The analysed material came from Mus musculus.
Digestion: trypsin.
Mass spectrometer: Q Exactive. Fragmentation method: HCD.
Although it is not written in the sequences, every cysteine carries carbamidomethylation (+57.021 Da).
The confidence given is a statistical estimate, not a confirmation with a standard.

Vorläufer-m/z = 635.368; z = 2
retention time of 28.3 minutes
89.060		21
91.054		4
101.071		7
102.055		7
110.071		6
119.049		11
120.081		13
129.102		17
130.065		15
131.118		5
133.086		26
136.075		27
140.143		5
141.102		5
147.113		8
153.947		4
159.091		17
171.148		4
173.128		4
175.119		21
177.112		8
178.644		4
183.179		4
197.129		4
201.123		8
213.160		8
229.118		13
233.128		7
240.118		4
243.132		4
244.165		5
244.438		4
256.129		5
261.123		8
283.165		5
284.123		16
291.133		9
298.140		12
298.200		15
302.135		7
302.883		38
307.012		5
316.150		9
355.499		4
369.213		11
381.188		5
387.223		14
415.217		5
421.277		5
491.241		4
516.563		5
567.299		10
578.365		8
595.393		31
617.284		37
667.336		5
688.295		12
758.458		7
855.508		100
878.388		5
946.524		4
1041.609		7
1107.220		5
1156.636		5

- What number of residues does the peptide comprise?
  It has 11 residues.

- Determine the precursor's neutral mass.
  Neutral mass = 2 × (m/z − 1.00728) = 1268.721 Da.

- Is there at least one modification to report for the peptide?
  Yes. To report: deamidation on N2.

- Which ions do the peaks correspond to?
  175.119 is y1 +R, 595.393 is y5, 298.200 is y5++, 758.458 is y6 +Y, 855.508 is y7 +P, 1041.609 is y9 +SV, 1156.636 is y10 +N(+0.98), 229.118 is b2 +LN(+0.98), 316.150 is b3 +S, 415.217 is b4 +V, 578.365 is y5-NH3, 298.140 is b3-H2O, 201.123 is a2, 387.223 is a4, 284.123 is internal-N(+0.98)SV-H2O, 302.135 is internal-N(+0.98)SV, 136.075 is Y immonium

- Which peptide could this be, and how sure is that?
  1) LN(+0.98)SVPYPPLLR (confidence 99%)

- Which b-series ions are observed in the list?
  b2, b3 and b4.